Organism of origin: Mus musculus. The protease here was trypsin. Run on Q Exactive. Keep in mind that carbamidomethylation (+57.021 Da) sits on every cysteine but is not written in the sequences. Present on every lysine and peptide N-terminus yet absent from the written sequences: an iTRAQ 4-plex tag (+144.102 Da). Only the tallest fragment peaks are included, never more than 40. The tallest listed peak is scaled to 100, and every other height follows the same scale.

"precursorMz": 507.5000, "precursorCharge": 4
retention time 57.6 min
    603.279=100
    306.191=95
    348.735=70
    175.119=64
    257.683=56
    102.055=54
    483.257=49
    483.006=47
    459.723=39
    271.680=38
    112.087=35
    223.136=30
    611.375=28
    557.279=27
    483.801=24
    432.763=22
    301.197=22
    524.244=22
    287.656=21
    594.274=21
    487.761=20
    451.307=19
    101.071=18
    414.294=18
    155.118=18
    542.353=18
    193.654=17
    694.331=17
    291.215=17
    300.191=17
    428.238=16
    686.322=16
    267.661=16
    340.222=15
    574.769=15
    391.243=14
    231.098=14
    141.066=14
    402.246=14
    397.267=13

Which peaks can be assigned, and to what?
603.28: y10^2+; 306.19: b4-H3PO4^2+; 175.12: y1; 102.06: immonium E; 483.26: prec-H3PO4^4+ M+1; 483.01: prec-H3PO4^4+; 459.72: y7^2+; 271.68: b3^2+; 112.09: immonium R-NH3; 223.14: y3^2+; 611.38: b4-H3PO4; 557.28: y4-NH3; 524.24: y8^2+; 287.66: y4^2+; 594.27: y10-H2O^2+; 101.07: immonium Q; 414.29: b2; 542.35: b3; 694.33: y12-H3PO4^2+; 428.24: y3-NH3; 686.32: y5-NH3; 574.77: y9^2+; 391.24: b6-H3PO4^2+; 231.10: int(TE); 397.27: b2-NH3

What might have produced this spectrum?
RLQS[Phospho]IGTENTEENRR, probability 0.98

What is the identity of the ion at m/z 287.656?
You are looking at y4^2+ at m/z 287.656, which corresponds to the last 4 residues (ENRR), charge 2+.

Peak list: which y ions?
y1, y3, y4, y7, y8, y9 and y10.

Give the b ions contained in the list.
b2 and b3.

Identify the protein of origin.
Fructose-bisphosphate aldolase A (Aldoa, P05064), residues 43 to 57; number of other genes with the same peptide: 2.